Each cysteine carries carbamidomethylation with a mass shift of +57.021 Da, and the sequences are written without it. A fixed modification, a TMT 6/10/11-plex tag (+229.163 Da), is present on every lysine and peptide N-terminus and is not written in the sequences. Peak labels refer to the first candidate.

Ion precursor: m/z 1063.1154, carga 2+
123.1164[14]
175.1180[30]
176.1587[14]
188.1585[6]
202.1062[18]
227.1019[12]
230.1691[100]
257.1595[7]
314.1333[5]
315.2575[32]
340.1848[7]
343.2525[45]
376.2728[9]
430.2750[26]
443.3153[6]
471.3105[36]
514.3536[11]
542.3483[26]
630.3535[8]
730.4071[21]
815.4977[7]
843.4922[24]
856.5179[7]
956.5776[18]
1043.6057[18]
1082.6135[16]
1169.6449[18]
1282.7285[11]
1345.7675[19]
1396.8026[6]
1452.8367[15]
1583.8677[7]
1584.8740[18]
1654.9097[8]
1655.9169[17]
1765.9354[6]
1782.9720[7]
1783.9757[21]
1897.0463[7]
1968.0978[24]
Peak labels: y(1) 175.1180, PE internal 227.1019, whole tag 230.1691, y(2)-NH3 257.1595, SPE internal 314.1333, a(1) 315.2575, PEL internal 340.1848, b(1) 343.2525, y(4) 430.2750, a(2) 443.3153, b(2) 471.3105, a(3) 514.3536, b(3) 542.3483, y(6) 630.3535, b(5) 730.4071, a(6) 815.4977, b(6) 843.4922, y(8) 856.5179, b(7) 956.5776, b(8) 1043.6057, y(10) 1082.6135, y(11) 1169.6449, y(12) 1282.7285, y(14) 1452.8367, y(15) 1583.8677, y(16) 1654.9097, y(17)-NH3 1765.9354, y(17) 1782.9720
Potential peptides:
  IQAMGLLSPELIAEGVVR, 99%
Mods: only the fixed ones
Elemental formula: C92[13C]4H166N23[15N]O27S
Mass error: -0.8 ppm
Explained intensity: 75%
Bonds covered: 12 of 17
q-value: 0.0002
Source protein: 15-hydroxyprostaglandin dehydrogenase [NAD(+)] (NEMVEDRAFT_v1g230205, A7SGX6)
Location: 219-236
Organism: Nematostella vectensis
Precursor neutral mass: 2124.216 Da

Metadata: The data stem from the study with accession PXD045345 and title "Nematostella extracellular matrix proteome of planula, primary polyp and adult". The sample material stems from Nematostella vectensis. Mesoglea decellularized with N-lauryl-sarcosinate and water washes; proteins solubilized in 1 M DTT at 90 °C, TCA precipitated, SP3 trypsin digestion, TMT10plex labelling pooled as TMT9plex, offline high pH RP fractionation, LC-MS/MS on Q Exactive. The sample: material: decellularized mesoglea (extracellular matrix). Cleaved with trypsin. Which instrument? Q Exactive.